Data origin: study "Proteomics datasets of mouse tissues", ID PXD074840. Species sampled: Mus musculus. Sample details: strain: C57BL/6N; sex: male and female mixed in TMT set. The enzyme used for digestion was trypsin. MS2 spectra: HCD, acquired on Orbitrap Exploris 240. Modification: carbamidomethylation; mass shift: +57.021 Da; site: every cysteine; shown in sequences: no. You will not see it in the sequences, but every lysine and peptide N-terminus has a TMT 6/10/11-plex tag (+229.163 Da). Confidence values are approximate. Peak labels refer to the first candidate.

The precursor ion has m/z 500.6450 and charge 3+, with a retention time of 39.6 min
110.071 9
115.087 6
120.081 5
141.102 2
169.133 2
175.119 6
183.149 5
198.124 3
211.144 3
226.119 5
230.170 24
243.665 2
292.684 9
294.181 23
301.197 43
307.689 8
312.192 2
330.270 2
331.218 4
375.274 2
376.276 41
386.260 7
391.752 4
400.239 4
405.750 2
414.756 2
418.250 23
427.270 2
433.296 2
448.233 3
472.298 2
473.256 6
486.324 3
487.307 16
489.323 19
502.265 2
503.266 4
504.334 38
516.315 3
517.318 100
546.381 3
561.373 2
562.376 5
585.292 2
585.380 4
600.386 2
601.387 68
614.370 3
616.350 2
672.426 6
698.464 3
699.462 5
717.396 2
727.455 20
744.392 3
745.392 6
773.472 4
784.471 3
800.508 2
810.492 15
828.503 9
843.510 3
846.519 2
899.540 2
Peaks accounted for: 376.28 [y1], 504.33 [y2], 601.39 [y3], 301.20 [y3^2+], 672.43 [y4], 773.47 [y5], 331.22 [b1], 418.25 [b2], 517.32 [b3], 614.37 [b4], 727.46 [b5], 828.50 [b6], 899.54 [b7], 486.32 [y2-H2O], 487.31 [y2-NH3], 292.68 [y3-NH3^2+], 400.24 [b2-H2O], 810.49 [b6-H2O], 489.32 [a3], 699.46 [a5], 800.51 [a6], 183.15 [internal PL-CO], 198.12 [internal PQ-CO], 211.14 [internal PL], 226.12 [internal PQ], 294.18 [internal PLT-H2O], 312.19 [internal PLT], 230.17 [intact tag]
Ranking: {"TSVPLTAPQK": 0.99}
Mods: only the fixed ones; Error: +0.5 ppm; Explained intensity: 80%; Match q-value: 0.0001; From protein: Ganglioside GM2 activator (Gm2a, Q60648); Location: 72-81; Taxon: Mus musculus; Neutral mass: 1498.913 Da